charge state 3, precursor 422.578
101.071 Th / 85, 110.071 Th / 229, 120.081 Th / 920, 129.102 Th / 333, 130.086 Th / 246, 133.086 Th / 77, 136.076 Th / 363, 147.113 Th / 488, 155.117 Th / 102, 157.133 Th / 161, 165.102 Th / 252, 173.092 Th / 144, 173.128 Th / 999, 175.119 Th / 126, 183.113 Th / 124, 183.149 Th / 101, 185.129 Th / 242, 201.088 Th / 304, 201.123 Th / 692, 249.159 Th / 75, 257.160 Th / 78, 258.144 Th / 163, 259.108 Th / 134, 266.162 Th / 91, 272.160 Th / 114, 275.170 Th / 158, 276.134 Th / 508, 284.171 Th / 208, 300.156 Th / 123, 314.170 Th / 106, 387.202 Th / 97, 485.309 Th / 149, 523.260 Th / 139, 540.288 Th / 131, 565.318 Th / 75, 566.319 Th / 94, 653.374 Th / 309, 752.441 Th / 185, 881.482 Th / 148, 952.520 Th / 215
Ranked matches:
#1 LSLAEVLQQHK	0.99
Monoisotopic mass: 1264.7139 Da
Matched intensity: 63%
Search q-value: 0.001
Protein match: NADPH--hemoprotein reductase (PCOR1329_LOCUS78313, A0ABN9XN74)
Residues whose order the peaks leave open: L1-S2
Peak identities:
101.071 Th / 85 <immonium Q>, 110.071 Th / 229 <immonium H>, 120.081 Th / 920 <?>, 129.102 Th / 333 <y1-H2O>, 130.086 Th / 246 <y1-NH3>, 133.086 Th / 77 <?>, 136.076 Th / 363 <?>, 147.113 Th / 488 <y1>, 155.117 Th / 102 <?>, 157.133 Th / 161 <int. LA-CO>, 165.102 Th / 252 <?>, 173.092 Th / 144 <int. AE-CO>, 173.128 Th / 999 <a2>, 175.119 Th / 126 <?>, 183.113 Th / 124 <b2-H2O>, 183.149 Th / 101 <?>, 185.129 Th / 242 <int. LA>, 201.088 Th / 304 <int. AE>, 201.123 Th / 692 <b2>, 249.159 Th / 75 <?>, 257.160 Th / 78 <?>, 258.144 Th / 163 <?>, 259.108 Th / 134 <?>, 266.162 Th / 91 <y2-H2O>, 272.160 Th / 114 <int. SLA>, 275.170 Th / 158 <?>, 276.134 Th / 508 <?>, 284.171 Th / 208 <y2>, 300.156 Th / 123 <int. AEV>, 314.170 Th / 106 <int. LAE>, 387.202 Th / 97 <?>, 485.309 Th / 149 <?>, 523.260 Th / 139 <y4-NH3>, 540.288 Th / 131 <y4>, 565.318 Th / 75 <?>, 566.319 Th / 94 <?>, 653.374 Th / 309 <y5>, 752.441 Th / 185 <y6>, 881.482 Th / 148 <y7>, 952.520 Th / 215 <y8>

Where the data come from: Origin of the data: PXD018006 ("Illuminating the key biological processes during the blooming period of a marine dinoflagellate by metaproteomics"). Organism of origin: Prorocentrum donghaiense. Conditions of this sample: material: cells (field phytoplankton); setting: coastal sea, dinoflagellate bloom area; extract: tryptic peptides, high-pH reversed-phase fraction. Digestion was done with trypsin. Precursors were fragmented using HCD; instrument: Q Exactive HF.